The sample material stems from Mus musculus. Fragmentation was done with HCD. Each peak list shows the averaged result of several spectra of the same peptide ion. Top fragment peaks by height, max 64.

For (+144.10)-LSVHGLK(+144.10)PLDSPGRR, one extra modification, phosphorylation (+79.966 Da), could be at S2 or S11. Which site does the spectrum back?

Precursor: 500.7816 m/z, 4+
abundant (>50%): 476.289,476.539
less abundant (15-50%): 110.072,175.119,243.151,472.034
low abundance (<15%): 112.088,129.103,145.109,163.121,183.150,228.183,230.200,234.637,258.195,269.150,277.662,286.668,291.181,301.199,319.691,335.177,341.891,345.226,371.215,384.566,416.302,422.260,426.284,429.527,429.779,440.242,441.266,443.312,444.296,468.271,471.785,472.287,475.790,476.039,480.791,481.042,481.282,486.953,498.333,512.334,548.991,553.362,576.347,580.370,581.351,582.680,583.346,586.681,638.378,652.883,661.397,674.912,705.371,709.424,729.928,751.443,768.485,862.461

Result: site S11, (+144.10)-LSVHGLK(+144.10)PLDS(+79.97)PGRR. Placement on S11 fits b4++ at 291.181, b3 at 444.296 and b7++ at 512.334; placement on S2 does not.

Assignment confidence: firm
Fragment assignments:
110.07  immonium H
112.09  immonium R-NH3
145.11  cleaved tag
175.12  y1
230.20  a1
234.64  y4-NH3++
243.15  y4++
258.20  b1
277.66  y5-H3PO4++
291.18  b4++
319.69  b5++
335.18  y6-H3PO4++
341.89  b7+++
345.23  b2
371.22  y3-NH3
416.30  a3
426.28  b3-H2O
440.24  y8-H3PO4++
443.31  int(GLK(+144.10))
444.30  b3
468.27  y4-NH3
476.29  precursor-H3PO4++++
476.54  precursor-H3PO4++++ M+1
512.33  b7++
553.36  a4
576.35  y9-H3PO4++
580.37  int(HGLK(+144.10))
581.35  b4
638.38  b5
661.40  y11-H3PO4++
674.91  b10++
709.42  b11-H3PO4++
729.93  y12-H3PO4++